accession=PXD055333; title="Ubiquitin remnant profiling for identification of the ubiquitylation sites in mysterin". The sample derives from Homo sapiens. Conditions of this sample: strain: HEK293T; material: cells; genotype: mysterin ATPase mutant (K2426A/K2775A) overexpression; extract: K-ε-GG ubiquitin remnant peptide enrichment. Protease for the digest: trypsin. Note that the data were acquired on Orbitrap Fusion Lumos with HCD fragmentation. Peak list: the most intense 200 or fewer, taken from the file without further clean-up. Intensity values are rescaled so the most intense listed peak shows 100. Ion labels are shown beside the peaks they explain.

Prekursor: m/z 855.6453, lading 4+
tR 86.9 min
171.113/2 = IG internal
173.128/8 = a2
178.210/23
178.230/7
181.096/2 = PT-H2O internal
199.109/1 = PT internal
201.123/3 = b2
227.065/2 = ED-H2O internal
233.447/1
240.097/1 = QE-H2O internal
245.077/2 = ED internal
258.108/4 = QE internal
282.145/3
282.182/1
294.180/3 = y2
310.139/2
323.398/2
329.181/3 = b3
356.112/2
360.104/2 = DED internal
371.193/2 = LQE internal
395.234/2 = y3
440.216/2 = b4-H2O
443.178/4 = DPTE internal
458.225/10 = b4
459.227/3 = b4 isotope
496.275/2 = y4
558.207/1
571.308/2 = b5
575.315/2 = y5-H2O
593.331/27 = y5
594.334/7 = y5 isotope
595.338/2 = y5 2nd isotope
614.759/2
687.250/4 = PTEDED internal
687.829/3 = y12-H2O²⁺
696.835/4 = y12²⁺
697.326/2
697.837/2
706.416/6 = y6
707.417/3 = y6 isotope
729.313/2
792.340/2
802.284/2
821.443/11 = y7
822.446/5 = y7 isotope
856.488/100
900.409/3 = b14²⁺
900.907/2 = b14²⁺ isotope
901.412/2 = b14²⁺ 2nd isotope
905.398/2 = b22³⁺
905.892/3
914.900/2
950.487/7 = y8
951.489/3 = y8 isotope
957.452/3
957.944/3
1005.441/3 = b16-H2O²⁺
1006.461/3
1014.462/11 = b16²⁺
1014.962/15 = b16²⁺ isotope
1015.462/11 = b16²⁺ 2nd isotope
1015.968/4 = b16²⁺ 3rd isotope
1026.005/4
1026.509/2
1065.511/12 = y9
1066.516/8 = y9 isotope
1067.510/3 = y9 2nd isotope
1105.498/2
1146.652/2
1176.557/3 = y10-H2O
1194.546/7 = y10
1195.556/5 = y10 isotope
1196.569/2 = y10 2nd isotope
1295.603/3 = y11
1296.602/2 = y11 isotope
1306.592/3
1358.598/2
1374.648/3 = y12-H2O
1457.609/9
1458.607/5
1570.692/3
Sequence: SLQEIGDK[GG]NDHWFDIDPTEDEDLPTTFK
Match confidence: confident, 99%
Modified residues: a diglycine remnant of ubiquitin on K8
Elemental formula: C150H219N37O55
Monoisotopic mass: 3418.5477 Da
Species: Homo sapiens
Precursor neutral mass: 3418.552 Da
Order not fixed by the main ion series: S1-L2, G6-D14, I15-D16, F27-K28